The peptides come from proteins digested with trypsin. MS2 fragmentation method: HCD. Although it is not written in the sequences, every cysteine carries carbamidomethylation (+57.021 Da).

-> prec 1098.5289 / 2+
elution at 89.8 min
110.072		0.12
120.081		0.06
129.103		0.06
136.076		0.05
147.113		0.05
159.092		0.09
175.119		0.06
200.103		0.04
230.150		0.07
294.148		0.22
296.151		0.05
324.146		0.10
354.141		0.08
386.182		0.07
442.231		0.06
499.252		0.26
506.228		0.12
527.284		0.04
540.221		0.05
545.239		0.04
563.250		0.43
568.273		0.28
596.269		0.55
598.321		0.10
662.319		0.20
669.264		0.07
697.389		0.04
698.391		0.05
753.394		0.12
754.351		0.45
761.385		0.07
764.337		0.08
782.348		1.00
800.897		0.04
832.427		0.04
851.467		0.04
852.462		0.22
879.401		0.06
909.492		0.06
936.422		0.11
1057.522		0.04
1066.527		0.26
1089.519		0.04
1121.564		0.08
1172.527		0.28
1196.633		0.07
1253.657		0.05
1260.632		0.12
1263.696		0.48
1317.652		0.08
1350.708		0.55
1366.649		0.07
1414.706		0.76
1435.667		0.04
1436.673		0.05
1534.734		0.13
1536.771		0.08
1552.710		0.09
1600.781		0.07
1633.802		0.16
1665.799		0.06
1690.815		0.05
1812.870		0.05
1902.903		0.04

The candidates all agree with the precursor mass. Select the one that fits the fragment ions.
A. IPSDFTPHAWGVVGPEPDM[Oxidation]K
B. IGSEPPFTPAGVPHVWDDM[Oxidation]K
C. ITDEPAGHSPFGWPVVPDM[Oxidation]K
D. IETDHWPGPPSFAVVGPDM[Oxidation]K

D, which is IETDHWPGPPSFAVVGPDM[Oxidation]K. Looking at matched b and y ions, we get 5 for A, 3 for B, 5 for C and 22 for D.

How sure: almost certain
Fragment matches: 147.113 [y1 +K], 294.148 [y2 +M[Oxidation]], 506.228 [y4 +PD], 563.250 [y5 +G], 662.319 [y6 +V], 761.385 [y7 +V], 832.427 [y8 +A], 1066.527 [y10 +SF], 1260.632 [y12 +PP], 1317.652 [y13 +G], 1414.706 [y14 +P], 1600.781 [y15 +W], 800.897 [y15++], 596.269 [b5], 782.348 [b6 +W], 879.401 [b7 +P], 936.422 [b8 +G], 1435.667 [b13], 1534.734 [b14 +V], 1633.802 [b15 +V], 1690.815 [b16 +G], 1902.903 [b18 +PD], 129.103 [y1-H2O], 230.150 [y2-CH4SO], 442.231 [y4-CH4SO], 499.252 [y5-CH4SO], 545.239 [y5-H2O], 598.321 [y6-CH4SO], 697.389 [y7-CH4SO], 1196.633 [y12-CH4SO], 1253.657 [y13-CH4SO], 1350.708 [y14-CH4SO], 764.337 [b6-H2O], 568.273 [a5], 754.351 [a6], 1089.519 [precursor-H2O++], 296.151 [internal-HW-CO], 324.146 [internal-HW], 354.141 [internal-TDH], 540.221 [internal-TDHW], 110.072 [immonium H], 120.081 [immonium F], 159.092 [immonium W], 1436.673 [b13 iso1]